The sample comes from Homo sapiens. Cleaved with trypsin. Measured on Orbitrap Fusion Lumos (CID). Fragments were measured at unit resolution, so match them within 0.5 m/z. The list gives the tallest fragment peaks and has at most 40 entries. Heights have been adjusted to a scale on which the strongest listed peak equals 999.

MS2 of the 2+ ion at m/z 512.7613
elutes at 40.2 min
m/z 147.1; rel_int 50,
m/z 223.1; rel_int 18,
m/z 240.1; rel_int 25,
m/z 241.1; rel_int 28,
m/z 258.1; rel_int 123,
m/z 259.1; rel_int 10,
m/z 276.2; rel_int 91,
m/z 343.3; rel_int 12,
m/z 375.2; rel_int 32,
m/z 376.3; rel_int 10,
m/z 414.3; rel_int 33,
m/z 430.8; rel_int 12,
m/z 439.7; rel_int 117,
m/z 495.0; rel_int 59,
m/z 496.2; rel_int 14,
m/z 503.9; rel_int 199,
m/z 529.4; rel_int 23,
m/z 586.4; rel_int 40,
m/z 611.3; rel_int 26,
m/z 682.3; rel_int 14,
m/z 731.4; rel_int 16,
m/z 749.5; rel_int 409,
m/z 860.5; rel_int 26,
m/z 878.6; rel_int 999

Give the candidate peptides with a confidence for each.
[TMT6plex]-IADGYEQ, probability 0.99

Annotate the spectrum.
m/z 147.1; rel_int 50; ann y1,
m/z 223.1; rel_int 18; ann unknown,
m/z 240.1; rel_int 25; ann unknown,
m/z 241.1; rel_int 28; ann unknown,
m/z 258.1; rel_int 123; ann y2-18,
m/z 259.1; rel_int 10; ann unknown,
m/z 276.2; rel_int 91; ann y2,
m/z 343.3; rel_int 12; ann b1,
m/z 375.2; rel_int 32; ann unknown,
m/z 376.3; rel_int 10; ann unknown,
m/z 414.3; rel_int 33; ann b2,
m/z 430.8; rel_int 12; ann unknown,
m/z 439.7; rel_int 117; ann unknown,
m/z 495.0; rel_int 59; ann unknown,
m/z 496.2; rel_int 14; ann unknown,
m/z 503.9; rel_int 199; ann precursor-18^2,
m/z 529.4; rel_int 23; ann b3,
m/z 586.4; rel_int 40; ann b4,
m/z 611.3; rel_int 26; ann y5,
m/z 682.3; rel_int 14; ann y6,
m/z 731.4; rel_int 16; ann b5-18,
m/z 749.5; rel_int 409; ann b5,
m/z 860.5; rel_int 26; ann b6-18,
m/z 878.6; rel_int 999; ann b6

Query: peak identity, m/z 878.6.
m/z 878.6: b6, the first 6 residues (IADGYE), charge 1+.

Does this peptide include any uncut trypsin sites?
Count: 0.

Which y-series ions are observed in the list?
y1, y2, y5 and y6.

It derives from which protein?
T-complex protein 1 subunit epsilon (CCT5, P48643), residues 133 to 139.